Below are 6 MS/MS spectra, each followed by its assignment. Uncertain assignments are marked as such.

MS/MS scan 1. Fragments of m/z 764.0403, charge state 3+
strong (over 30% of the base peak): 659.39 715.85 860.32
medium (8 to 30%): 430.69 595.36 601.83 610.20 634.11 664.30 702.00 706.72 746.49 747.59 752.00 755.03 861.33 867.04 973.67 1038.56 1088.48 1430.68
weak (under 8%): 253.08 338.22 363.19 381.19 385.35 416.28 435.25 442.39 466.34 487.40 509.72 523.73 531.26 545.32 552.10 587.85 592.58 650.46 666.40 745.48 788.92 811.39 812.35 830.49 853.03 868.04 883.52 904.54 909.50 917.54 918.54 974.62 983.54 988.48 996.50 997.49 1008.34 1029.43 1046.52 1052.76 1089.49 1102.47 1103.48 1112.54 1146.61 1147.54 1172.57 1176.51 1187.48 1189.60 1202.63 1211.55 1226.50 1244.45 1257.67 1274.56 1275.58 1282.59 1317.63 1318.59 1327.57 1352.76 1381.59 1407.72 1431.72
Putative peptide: MINRSN[Deamidated]GSENNVLESQAGIQK
Confidence: 0.25
Other possibilities: MINRSNGSENN[Deamidated]VLESQAGIQK - 0.15
Positional isomers that this scan does not fully resolve.
Annotated peaks (best match):
  860.32 y8
  715.85 b13^2 or y13^2
  659.39 b12^2
  973.67 y9
  430.69 y8^2
  610.20 b11^2
  1430.68 b13
  974.62 y9 M+1
  1317.63 b12
  1431.72 b13 M+1
  1008.34 b19^2
  1318.59 b12 M+1

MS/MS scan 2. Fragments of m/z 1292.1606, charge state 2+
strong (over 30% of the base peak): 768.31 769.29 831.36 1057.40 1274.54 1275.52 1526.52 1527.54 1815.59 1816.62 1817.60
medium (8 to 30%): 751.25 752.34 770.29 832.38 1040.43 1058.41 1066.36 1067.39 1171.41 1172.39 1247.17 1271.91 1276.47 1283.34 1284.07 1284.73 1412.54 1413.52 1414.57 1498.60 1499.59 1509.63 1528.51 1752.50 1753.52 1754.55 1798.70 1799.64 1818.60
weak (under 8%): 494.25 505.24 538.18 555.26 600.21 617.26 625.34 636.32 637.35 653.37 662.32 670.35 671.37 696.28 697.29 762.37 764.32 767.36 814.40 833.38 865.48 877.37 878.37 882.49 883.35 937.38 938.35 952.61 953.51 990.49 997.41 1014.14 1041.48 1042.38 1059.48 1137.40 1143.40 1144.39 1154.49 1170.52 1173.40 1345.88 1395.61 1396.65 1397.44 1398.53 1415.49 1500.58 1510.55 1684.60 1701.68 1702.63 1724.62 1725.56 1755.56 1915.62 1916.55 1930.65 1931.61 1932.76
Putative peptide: R[Label:13C(6)]VFIMDNC[Carbamidomethyl]EELIPEYLNFIR[Label:13C(6)]
Confidence: 0.99
Annotated peaks:
  1816.62 y14 M+1
  768.31 b6
  1815.59 y14
  769.29 b6 M+1
  1057.40 y8
  1526.52 b12
  1527.54 b12 M+1
  831.36 y6
  1058.41 y8 M+1
  1413.52 b11
  1753.52 b14 M+1
  1412.54 y11
  1171.41 b9
  751.25 b6-NH3
  1799.64 y14-NH3 M+1
  1752.50 b14
  1798.70 y14-NH3
  832.38 y6 M+1
  1509.63 b12-NH3
  1172.39 b9 M+1
  1414.57 b11 M+1
  1498.60 a12
  1040.43 y8-NH3
  752.34 b6-NH3 M+1
  1510.55 b12-NH3 M+1
  1170.52 y9
  1154.49 b9-NH3
  1041.48 y8-NH3 M+1
  653.37 b5
  1143.40 a9
  625.34 a5
  636.32 b5-NH3
  814.40 y6-NH3
  1724.62 a14
  1701.68 y13
  538.18 y4-NH3
  505.24 b4-NH3
  1930.65 y15
  494.25 a4
  1916.55 b15 M+1
  1684.60 y13-NH3
  1915.62 b15
  555.26 y4

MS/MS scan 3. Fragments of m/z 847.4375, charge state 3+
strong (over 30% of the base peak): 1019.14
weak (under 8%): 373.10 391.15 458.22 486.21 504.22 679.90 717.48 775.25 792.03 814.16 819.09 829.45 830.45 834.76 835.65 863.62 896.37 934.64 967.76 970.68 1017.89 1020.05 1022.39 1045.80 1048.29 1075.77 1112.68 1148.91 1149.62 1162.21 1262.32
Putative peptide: ENFIPTIVNFSAEEISDAIR[Label:13C(6)15N(4)]EK[Label:13C(6)15N(2)]
Confidence: 0.90
Annotated peaks:
  1019.14 y18^2
  1075.77 y19^2
  679.90 y18^3
  1148.91 y20^2
  373.10 b3-H2O
  486.21 b4-H2O
  391.15 b3
  863.62 y15^2

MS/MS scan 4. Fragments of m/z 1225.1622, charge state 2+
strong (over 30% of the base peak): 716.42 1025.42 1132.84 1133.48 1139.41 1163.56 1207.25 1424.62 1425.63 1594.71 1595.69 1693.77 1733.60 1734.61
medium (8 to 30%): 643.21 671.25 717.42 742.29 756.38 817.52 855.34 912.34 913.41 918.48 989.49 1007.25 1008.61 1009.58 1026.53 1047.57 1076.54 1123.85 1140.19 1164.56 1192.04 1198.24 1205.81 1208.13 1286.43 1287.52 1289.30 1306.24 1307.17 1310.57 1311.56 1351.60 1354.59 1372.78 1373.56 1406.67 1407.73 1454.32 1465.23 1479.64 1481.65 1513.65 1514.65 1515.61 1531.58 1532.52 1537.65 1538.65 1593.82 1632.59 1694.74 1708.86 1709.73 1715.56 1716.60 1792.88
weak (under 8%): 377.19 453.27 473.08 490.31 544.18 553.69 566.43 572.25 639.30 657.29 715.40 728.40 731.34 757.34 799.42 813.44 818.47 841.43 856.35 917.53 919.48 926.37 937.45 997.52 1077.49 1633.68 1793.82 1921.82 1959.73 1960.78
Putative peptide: ALPDMEVVGLNFSSATTPELLLK[Label:2H(4)]
Confidence: 0.99
Annotated peaks:
  1594.71 y15
  1424.62 y13
  716.42 y6
  1595.69 y15 M+1
  1733.60 b17
  1133.48 y21^2
  1163.56 y11
  1425.63 y13 M+1
  1139.41 b11
  1693.77 y16
  1025.42 b10
  1734.61 b17 M+1
  1310.57 y12
  918.48 y8
  1286.43 b12
  855.34 b8
  1537.65 y14
  1694.74 y16 M+1
  1373.56 b13
  1076.54 y10
  817.52 y7
  912.34 b9
  1531.58 b15
  989.49 y9
  1164.56 y11 M+1
  1632.59 b16
  1514.65 b15-NH3
  1311.56 y12 M+1
  1287.52 b12 M+1
  1513.65 b15-H2O
  1532.52 b15 M+1
  1026.53 b10 M+1
  717.42 y6 M+1
  1515.61 b15-NH3 M+1
  1538.65 y14 M+1
  1406.67 y13-H2O
  1792.88 y17
  1407.73 y13-H2O M+1
  913.41 b9 M+1
  1633.68 b16 M+1
  919.48 y8 M+1
  1077.49 y10 M+1
  856.35 b8 M+1
  997.52 a10
  657.29 b6
  1793.82 y17 M+1
  490.31 y4
  799.42 y7-H2O
  818.47 y7 M+1
  1921.82 y18
  1960.78 b19 M+1
  1959.73 b19
  377.19 y3

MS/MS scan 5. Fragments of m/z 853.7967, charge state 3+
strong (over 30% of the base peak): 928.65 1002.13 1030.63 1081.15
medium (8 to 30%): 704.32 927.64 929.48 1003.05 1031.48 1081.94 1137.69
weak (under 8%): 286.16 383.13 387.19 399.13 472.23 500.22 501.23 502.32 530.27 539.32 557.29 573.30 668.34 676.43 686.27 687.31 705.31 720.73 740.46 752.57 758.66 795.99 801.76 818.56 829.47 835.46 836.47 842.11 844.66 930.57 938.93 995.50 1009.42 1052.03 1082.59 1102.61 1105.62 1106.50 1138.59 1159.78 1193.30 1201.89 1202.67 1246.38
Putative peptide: GVEITGFPEAQALGLEVFHAGTALK[Label:2H(4)]
Confidence: 0.90
Annotated peaks:
  1030.63 y20^2
  928.65 y18^2
  1081.15 y21^2
  1002.13 y19^2
  1137.69 y22^2
  704.32 b7
  500.22 b5
  705.31 b7 M+1
  399.13 b4
  501.23 b5 M+1

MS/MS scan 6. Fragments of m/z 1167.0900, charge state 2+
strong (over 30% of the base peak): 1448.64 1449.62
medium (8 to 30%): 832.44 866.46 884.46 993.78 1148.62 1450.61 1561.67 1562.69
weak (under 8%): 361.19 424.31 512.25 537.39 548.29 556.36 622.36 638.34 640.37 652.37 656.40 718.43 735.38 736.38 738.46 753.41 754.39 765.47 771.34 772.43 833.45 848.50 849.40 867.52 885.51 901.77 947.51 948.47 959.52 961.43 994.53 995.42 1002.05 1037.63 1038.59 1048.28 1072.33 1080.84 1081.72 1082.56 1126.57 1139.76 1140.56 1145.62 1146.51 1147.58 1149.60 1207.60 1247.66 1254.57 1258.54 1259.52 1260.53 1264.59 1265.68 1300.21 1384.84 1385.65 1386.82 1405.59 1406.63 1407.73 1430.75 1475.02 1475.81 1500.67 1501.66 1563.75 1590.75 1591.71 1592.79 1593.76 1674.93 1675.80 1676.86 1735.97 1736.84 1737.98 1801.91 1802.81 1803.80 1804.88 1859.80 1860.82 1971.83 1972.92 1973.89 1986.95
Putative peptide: DLTSIQLLPSGEMDPNFISVR at M+1
Confidence: 0.85
Annotated peaks:
  1448.64 y13
  1449.62 y13 M+1
  884.46 b8
  866.46 b8-H2O
  832.44 y7
  1561.67 y14
  1562.69 y14 M+1
  771.34 b7
  885.51 b8 M+1
  753.41 b7-H2O
  1802.81 y16
  947.51 y8
  833.45 y7 M+1
  1500.67 b14
  1803.80 y16 M+1
  1385.65 b13
  1674.93 y15
  1972.92 b18 M+1
  1971.83 b18
  1501.66 b14 M+1
  1675.80 y15 M+1
  1430.75 y13-H2O
  735.38 y6
  1254.57 b12
  512.25 b5-H2O
  1264.59 y11
  772.43 b7 M+1
  1386.82 b13 M+1
  948.47 y8 M+1
  1002.05 y18^2
  361.19 y3

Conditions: The origin of the sample is Homo sapiens. The study searches for cellular proteins that bind the interferon-induced antiviral protein MX2 in human 293T cells. Tagged MX2, MX1, the MX2 R11-13A mutant, GFP or GFP fused to the MX2 amino-terminal domain, or empty vector were over-expressed in cells labelled by 3-plex SILAC, affinity purified, pooled and compared by binding protein ratios. The digest was prepared with trypsin. Data were collected on LTQ Orbitrap Velos. Fragment masses are of low resolution, good to about 0.5 m/z.